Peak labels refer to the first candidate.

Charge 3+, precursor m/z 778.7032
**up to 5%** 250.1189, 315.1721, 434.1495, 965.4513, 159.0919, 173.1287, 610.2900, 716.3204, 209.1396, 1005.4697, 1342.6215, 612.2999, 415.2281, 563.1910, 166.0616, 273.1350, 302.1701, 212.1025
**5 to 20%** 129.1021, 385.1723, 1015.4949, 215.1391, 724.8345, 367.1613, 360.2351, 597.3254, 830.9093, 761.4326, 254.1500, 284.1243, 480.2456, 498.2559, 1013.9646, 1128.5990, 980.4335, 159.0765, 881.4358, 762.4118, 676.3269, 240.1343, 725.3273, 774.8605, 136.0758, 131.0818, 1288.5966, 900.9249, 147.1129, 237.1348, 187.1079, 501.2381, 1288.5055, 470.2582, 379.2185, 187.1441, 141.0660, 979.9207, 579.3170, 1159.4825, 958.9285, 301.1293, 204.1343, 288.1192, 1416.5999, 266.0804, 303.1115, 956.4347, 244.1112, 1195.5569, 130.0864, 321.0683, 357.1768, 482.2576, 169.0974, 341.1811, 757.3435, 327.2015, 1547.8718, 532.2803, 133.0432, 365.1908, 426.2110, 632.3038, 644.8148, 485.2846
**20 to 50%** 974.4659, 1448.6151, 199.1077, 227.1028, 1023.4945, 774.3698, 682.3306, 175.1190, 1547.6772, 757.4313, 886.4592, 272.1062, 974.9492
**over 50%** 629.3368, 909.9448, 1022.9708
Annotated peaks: 129.1021: y1-18; 130.0864: y1-17; 131.0818: a2; 133.0432: imm(C(cam)); 141.0660: b2-18; 147.1129: y1; 159.0765: b2; 187.1079: y2-17; 187.1441: internal TI-28; 199.1077: internal PE-28; 204.1343: y2; 215.1391: internal TI; 227.1028: internal PE; 272.1062: b3-18; 284.1243: internal PEG; 288.1192: internal EGT; 315.1721: y6^2; 321.0683: internal C(+57.02)C(+57.02); 360.2351: y3; 379.2185: y7^2; 385.1723: internal PEGT; 426.2110: internal PGDR; 434.1495: internal C(+57.02)C(+57.02)L; 498.2559: internal PEGTI; 532.2803: y5; 563.1910: internal C(+57.02)C(+57.02)LE; 597.3254: internal PEGTIV; 629.3368: y6; 644.8148: y11^2; 682.3306: y18^3; 716.3204: y12-17^2; 724.8345: y12^2; 757.4313: y7; 774.3698: y13^2; 830.9093: y14^2; 881.4358: y15^2; 909.9448: y16^2; 974.4659: y17^2; 1128.5990: y10; 1448.6151: b13
Interpretation: GTMPEGTIVC(+57.02)C(+57.02)LEEKPGDRGK - 99%
Molecular formula: C95H160N28O34S3
Bond coverage: 17 of 20
Organism: Homo sapiens
Order not fixed by the main ion series: G1-T2, L12-E13, G17-D18

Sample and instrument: Sample origin: Homo sapiens. Sample conditions: clinical group: histologically normal; time: fetal; material: liver; extract: basic reversed-phase peptide fractionation; method: basic reversed-phase fractionation, LTQ Orbitrap Elite; fraction: 30. Acquired with HCD fragmentation.